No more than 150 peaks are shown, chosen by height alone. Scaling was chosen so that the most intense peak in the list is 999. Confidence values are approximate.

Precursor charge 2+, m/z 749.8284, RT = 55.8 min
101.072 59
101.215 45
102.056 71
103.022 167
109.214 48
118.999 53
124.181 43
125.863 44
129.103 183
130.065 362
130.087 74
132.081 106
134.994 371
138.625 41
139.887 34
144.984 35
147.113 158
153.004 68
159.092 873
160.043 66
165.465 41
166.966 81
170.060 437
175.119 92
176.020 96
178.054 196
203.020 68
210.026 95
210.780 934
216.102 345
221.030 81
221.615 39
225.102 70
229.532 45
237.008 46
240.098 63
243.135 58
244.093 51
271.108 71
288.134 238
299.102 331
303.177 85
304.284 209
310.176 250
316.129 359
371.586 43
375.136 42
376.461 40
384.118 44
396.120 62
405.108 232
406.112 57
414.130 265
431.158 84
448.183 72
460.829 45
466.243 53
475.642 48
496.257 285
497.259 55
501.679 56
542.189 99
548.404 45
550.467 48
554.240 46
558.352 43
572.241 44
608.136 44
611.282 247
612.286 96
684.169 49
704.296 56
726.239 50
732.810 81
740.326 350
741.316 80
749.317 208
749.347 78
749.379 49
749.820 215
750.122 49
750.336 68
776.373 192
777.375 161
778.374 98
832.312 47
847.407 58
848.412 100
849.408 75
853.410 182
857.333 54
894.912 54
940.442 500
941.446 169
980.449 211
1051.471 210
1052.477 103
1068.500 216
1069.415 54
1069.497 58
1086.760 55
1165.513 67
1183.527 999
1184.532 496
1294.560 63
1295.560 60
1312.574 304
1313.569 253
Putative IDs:
  WEDQSIEDWYK	near certain, 99%
PTMs: none; Molecular formula: C69H91N15O23; Monoisotopic mass: 1497.6412 Da; Bonds covered: 10 of 10; Neutral mass: 1497.642 Da
Fragment ions:
101.072 Imm-Q
102.056 Imm-E
129.103 y1-H2O
130.087 y1-NH3
147.113 y1
159.092 Imm-W
243.135 int(IE)
244.093 int(DQ)
288.134 a2
310.176 y2
316.129 b2
431.158 b3
496.257 y3
497.259 y3 M+1
542.189 b4-NH3
611.282 y4
612.286 y4 M+1
740.326 y5
741.316 prec-NH3++
853.410 y6
940.442 y7
941.446 y7 M+1
1051.471 y8-NH3
1052.477 y8-NH3 M+1
1068.500 y8
1069.497 y8 M+1
1165.513 y9-H2O
1183.527 y9
1184.532 y9 M+1
1294.560 y10-H2O
1295.560 y10-H2O M+1
1312.574 y10
1313.569 y10 M+1

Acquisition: Taxon: Homo sapiens. Conditions of this sample: strain: U2OS; material: cells; method: Q Exactive HF; fraction: F1. Proteolysis was carried out with trypsin. The technique used to fragment the peptides was HCD.